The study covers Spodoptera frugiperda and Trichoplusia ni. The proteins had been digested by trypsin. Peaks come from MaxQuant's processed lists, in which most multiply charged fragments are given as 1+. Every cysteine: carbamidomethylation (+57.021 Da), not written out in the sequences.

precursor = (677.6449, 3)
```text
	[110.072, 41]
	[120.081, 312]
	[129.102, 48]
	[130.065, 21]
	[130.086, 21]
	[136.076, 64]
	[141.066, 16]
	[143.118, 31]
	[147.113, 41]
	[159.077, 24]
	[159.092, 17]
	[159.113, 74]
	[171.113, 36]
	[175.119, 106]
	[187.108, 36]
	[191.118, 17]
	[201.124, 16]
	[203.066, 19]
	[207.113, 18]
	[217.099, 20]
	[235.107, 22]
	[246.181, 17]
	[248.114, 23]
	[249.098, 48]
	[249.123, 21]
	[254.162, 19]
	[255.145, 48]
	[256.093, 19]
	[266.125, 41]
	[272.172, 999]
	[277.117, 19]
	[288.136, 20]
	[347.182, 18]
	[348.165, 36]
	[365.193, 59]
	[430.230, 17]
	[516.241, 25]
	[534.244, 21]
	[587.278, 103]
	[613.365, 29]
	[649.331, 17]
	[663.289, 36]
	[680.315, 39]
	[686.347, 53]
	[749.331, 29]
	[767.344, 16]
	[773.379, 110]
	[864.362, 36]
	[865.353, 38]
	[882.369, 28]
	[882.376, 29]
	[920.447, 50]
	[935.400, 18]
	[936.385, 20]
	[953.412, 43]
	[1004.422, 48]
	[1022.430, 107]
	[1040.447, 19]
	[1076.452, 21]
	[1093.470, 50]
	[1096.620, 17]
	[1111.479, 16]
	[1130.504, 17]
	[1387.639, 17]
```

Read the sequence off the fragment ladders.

From precursor m/z 677.6449 and charge 3+, the neutral mass comes to 2029.913 Da.

y series, C-terminal residue first, counted from water plus a proton (19.018):
y1 175.119: +156.101 = R
y2 272.172: +97.053 = P
y4 516.241: +244.069 = perhaps D + E, or M(+15.99) + P (order unknown)
y5 587.278: +71.037 = A
y6 686.347: +99.069 = V
y7 773.379: +87.032 = S
y8 920.447: +147.068 = F
Remaining mass between the last y ion and MH+: 1110.47 = unidentified residues

b series, N-terminal end first, starting from the mass of a proton (1.007):
b2 266.125: +265.118 = perhaps H + Q (order unknown)
b3 365.193: +99.068 = V
b5 680.315: +315.122 = perhaps E + W (order unknown)
b6 767.344: +87.029 = S
b7 882.376: +115.032 = D
b8 953.412: +71.036 = A
b9 1040.447: +87.035 = S
b10 1111.479: +71.032 = A

These steps get as far as <gap 265.118>V<gap 315.122>SDASAFSVA<gap 244.069>PR, leaving the gaps open.

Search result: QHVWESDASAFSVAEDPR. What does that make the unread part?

QH accounts for the 265.118 gap (calc. 265.117).
WE accounts for the 315.122 gap (calc. 315.122).
ED accounts for the 244.069 gap (calc. 244.070).
Peptide mass: 2029.913 Da (calculated).

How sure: confident
Explained peaks:
  110.07 H immonium
  120.08 F immonium
  141.07 internal AS-H2O
  143.12 internal VA-CO
  159.08 internal AS
  159.09 W immonium
  159.11 internal SV-CO
  171.11 internal VA
  175.12 y1
  187.11 internal SV
  203.07 internal SD
  207.11 internal FS-CO
  217.10 internal FS-H2O
  235.11 internal FS
  248.11 b2-H2O
  249.10 b2-NH3
  254.16 y2-H2O
  255.15 y2-NH3
  266.13 b2
  272.17 y2
  347.18 b3-H2O
  348.17 b3-NH3
  365.19 b3
  516.24 y4
  534.24 b4-NH3
  587.28 y5
  663.29 b5-NH3
  680.32 b5
  686.35 y6
  749.33 b6-H2O
  767.34 b6
  773.38 y7
  864.36 b7-H2O
  865.35 b7-NH3
  882.38 b7
  920.45 y8
  935.40 b8-H2O
  936.39 b8-NH3
  953.41 b8
  1022.43 b9-H2O
  1040.45 b9
  1093.47 b10-H2O
  1111.48 b10